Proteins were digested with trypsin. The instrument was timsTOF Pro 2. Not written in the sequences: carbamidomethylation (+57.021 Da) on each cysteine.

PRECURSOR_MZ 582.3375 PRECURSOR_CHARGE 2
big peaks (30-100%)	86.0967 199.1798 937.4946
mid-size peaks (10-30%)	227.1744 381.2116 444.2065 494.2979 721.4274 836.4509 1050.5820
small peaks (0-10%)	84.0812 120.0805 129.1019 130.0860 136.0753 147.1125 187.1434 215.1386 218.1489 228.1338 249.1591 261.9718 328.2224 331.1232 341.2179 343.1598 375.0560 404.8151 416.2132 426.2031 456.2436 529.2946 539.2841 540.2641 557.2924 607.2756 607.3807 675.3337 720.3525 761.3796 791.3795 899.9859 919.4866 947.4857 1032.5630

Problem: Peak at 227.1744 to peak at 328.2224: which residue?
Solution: A gap of 101.0480 fits threonine (T), residue mass 101.0477.

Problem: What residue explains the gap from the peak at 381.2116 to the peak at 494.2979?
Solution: Between the peaks lies a gap of 113.0863, matching leucine or isoleucine (L/I), for which the residue mass is 113.0841.

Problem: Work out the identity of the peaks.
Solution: 147.1125 [y1 +K]; 218.1489 [y2 +A]; 381.2116 [y3 +Y]; 494.2979 [y4 +I]; 607.3807 [y5 +L]; 721.4274 [y6 +N]; 836.4509 [y7 +D]; 937.4946 [y8 +T]; 1050.5820 [y9 +I]; 227.1744 [b2 +II]; 328.2224 [b3 +T]; 557.2924 [b5 +DN]; 129.1019 [y1-H2O]; 130.0860 [y1-NH3]; 919.4866 [y8-H2O]; 1032.5630 [y9-H2O]; 539.2841 [b5-H2O]; 540.2641 [b5-NH3]; 199.1798 [a2]; 529.2946 [a5]; 187.1434 [internal IT-CO]; 215.1386 [internal IT]; 228.1338 [internal NL]; 331.1232 [internal TDN]; 341.2179 [internal NLI]; 343.1598 [internal DNL]; 444.2065 [internal ITDN]; 456.2436 [internal DNLI]; 84.0812 [immonium K-NH3]; 86.0967 [immonium L/I]; 136.0753 [immonium Y]

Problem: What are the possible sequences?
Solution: IITDNLIYAK (near certain)

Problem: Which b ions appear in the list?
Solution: b2, b3 and b5.

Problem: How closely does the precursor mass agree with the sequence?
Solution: Calculated m/z 582.3372 implies an error of +0.6 ppm.

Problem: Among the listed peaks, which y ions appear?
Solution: y1, y2, y3, y4, y5, y6, y7, y8 and y9.

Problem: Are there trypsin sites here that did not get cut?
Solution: No site was missed.